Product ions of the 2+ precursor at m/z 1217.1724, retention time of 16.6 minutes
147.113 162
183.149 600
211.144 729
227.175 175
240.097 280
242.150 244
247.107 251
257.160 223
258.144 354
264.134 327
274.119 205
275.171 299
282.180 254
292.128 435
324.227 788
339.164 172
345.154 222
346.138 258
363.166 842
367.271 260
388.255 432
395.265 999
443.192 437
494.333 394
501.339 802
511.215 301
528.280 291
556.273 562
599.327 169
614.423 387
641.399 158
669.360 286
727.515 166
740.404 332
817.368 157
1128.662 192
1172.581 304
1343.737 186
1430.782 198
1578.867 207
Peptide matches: {"QYAPLLAVFSSQGQSELILLQK": "99%"}
PTMs: none | Elemental formula: C112H181N27O33 | Calculated mass: 2432.3315 Da | Mass error: -0.5 ppm | Backbone bonds with an ion: 9 of 21 | Measured neutral mass: 2432.330 Da | Order not shown by the fragments: Q1-Y2, P4-F9, S10-Q12, G13-L17
Annotation:
147.113 → y1
183.149 → internal PL-CO
211.144 → internal PL
227.175 → internal LL
242.150 → internal LQ
257.160 → y2-H2O
258.144 → y2-NH3
264.134 → a2
274.119 → b2-H2O
275.171 → y2
282.180 → internal APL
292.128 → b2
324.227 → internal PLL
345.154 → b3-H2O
346.138 → b3-NH3
363.166 → b3
388.255 → y3
395.265 → internal APLL
443.192 → b4-NH3
494.333 → internal PLLAV
501.339 → y4
556.273 → b5-NH3
614.423 → y5
641.399 → internal PLLAVF
669.360 → b6-NH3
1128.662 → y10
1430.782 → y13

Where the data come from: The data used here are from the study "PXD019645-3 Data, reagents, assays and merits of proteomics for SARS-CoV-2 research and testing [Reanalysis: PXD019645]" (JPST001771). Protease for the digest: trypsin. Data were collected on Orbitrap Fusion Lumos.